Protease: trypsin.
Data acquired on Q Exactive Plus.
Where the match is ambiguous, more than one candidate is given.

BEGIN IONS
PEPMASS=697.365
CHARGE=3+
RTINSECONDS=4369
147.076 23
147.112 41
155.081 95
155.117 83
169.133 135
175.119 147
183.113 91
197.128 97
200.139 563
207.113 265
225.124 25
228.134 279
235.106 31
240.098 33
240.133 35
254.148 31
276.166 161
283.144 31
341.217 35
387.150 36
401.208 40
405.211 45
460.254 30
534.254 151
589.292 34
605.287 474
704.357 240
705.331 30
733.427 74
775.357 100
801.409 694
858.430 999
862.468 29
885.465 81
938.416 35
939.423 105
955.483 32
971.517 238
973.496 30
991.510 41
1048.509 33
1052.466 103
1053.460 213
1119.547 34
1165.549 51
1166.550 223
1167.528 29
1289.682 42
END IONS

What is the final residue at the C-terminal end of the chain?
It is arginine (R).

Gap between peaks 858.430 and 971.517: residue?
The two peaks differ by 113.087; this matches leucine or isoleucine (L/I), residue mass 113.084.

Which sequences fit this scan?
AYKKELEEQLGPVAEETR, probability 0.99

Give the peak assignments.
155.081 int(GP), 169.133 int(PV-CO), 175.119 y1, 197.128 int(PV), 207.113 a2, 235.106 b2, 254.148 int(GPV), 276.166 y2, 387.150 int(EEQ), 401.208 y7 2+, 405.211 y3, 534.254 y4, 605.287 y5, 704.357 y6, 733.427 b6, 801.409 y7, 858.430 y8, 862.468 b7, 971.517 y9, 973.496 b8-H2O, 991.510 b8, 1289.682 b11